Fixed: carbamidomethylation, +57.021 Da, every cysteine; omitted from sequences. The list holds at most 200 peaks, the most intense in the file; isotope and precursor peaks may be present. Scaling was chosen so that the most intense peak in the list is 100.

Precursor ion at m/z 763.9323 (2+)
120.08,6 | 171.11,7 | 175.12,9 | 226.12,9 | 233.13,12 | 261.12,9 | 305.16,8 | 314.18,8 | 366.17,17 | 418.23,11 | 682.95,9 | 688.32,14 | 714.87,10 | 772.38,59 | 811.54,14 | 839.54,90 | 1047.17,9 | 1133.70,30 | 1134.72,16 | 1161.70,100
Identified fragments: 366.17: y3 | 688.32: y6 | 839.54: b7 | 1161.70: b10 | 811.54: a7 | 1133.70: a10 | 233.13: int. PY-CO | 261.12: int. PY
Proposed peptide: RLLTEILPPQPYS
Chance of being right: 60%
Runners-up: another sequence or form (40%)

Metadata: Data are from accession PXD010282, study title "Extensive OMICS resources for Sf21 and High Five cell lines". The study covers Spodoptera frugiperda and Trichoplusia ni. enzyme=trypsin. Fragments with a clear isotope pattern were recalculated as singly charged ions.